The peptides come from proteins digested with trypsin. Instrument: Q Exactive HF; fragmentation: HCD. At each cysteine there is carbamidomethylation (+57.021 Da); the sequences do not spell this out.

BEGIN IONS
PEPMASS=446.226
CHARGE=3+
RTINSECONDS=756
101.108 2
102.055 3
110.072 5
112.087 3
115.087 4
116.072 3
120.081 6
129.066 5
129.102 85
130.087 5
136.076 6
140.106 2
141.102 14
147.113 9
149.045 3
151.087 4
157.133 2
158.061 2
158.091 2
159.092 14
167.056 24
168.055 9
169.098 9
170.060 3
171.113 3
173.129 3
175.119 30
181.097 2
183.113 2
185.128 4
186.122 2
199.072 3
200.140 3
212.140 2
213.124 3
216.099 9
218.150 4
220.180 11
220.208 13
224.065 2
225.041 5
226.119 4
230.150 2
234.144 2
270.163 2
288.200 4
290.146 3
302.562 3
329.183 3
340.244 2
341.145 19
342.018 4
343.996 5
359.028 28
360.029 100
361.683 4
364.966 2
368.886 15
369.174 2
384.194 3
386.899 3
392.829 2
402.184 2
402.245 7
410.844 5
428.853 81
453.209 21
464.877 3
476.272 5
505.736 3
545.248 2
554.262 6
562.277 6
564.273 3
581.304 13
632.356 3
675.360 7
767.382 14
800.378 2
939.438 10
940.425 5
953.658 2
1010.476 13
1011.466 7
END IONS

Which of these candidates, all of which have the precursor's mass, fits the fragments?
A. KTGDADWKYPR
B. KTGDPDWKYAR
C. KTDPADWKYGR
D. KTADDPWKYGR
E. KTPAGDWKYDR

E
In terms of matched b and y ions, the counts are 3 for A, 3 for B, 3 for C, 3 for D and 11 for E.

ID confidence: secure
Labelled peaks: {"101.108": "a1", "112.087": "R-NH3 immonium", "136.076": "Y immonium", "158.091": "y1-NH3", "159.092": "W immonium", "175.119": "y1", "212.140": "b2-H2O", "213.124": "b2-NH3", "226.119": "int(PAG)", "230.150": "b2", "290.146": "y2", "341.145": "int(PAGD)", "384.194": "y5 2+", "453.209": "y3", "505.736": "y8 2+", "554.262": "y9 2+", "564.273": "y4-NH3", "581.304": "y4", "767.382": "y5", "939.438": "y7", "1010.476": "y8"}